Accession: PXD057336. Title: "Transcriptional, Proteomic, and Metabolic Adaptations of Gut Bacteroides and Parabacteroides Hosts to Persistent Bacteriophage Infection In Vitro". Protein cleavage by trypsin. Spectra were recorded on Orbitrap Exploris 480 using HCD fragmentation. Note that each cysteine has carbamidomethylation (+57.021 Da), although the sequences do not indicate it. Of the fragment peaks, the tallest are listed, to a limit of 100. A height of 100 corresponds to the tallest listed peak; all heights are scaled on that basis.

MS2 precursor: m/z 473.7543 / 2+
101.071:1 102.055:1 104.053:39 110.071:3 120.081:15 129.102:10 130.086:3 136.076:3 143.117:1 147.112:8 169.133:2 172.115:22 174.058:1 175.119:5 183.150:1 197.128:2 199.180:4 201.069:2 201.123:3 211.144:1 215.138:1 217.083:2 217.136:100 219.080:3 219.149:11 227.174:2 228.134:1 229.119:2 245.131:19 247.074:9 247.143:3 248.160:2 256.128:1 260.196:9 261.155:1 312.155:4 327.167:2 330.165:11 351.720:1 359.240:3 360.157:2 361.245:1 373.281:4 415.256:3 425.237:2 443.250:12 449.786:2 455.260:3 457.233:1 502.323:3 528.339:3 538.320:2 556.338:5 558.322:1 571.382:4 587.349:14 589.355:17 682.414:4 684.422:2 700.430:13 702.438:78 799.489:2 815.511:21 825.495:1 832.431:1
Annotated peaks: 175.119 = y1, 359.240 = y3, 587.349 = y5, 700.430 = y6, 247.074 = b2, 360.157 = b3, 457.233 = y4-NH3, 682.414 = y6-H2O, 219.080 = a2, 104.053 = imm. M
Interpretation: MDILDIAR 30% or MDILDLAR 30%
Apparently also in the isolation window: MILSELLK (2+), giving 147.112 = y1, 245.131 = b2, 260.196 = y2, 373.281 = y3, 502.323 = y4, 589.355 = y5, 702.438 = y6